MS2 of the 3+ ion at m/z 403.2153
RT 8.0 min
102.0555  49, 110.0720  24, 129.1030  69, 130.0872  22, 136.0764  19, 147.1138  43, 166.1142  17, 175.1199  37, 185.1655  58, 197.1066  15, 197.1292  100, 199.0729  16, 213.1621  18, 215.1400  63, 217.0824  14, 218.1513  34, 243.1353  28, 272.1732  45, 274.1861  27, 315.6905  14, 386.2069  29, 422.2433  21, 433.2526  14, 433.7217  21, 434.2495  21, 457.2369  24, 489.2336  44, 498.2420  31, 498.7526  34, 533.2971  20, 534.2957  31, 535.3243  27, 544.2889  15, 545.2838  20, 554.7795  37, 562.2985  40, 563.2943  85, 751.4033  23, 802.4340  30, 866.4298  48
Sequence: VLEDSEIM[Oxidation]KK, 0.99
Mods: oxidation on M8
Elemental formula: C51H90N12O19S
Theoretical neutral mass: 1206.6166 Da
Precursor error: +6.2 ppm
Share of listed intensity explained: 43%
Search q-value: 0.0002
Source protein: Cell shape-determining protein MreB (mreB, A0A8S0W1K4)
Position in protein: 322-331
Precursor neutral mass: 1206.624 Da
Order taken from the database: S5-E6, M8-K9
Ions assigned: {"imm E": 102.06, "y1-H2O": 129.10, "y1-NH3": 130.09, "y1": 147.11, "a2": 185.17, "b2": 213.16, "y3": 422.24, "y7 2+": 433.72, "b4": 457.24, "y8-H2O 2+": 489.23, "y8 2+": 498.24, "y4": 535.32, "y9 2+": 554.78, "y6": 751.40, "y7-CH4SO": 802.43, "y7": 866.43}

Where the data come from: organism=Acididesulfobacillus acetoxydans. Experimental condition: strain: DSM 29876; material: cells; medium: anoxic basal medium with glycerol and yeast extract; time: mid-exponential phase; treatment: nitrate as electron acceptor (20 mM nitrate). Enzyme: trypsin. Instrument: Orbitrap Exploris 480, HCD.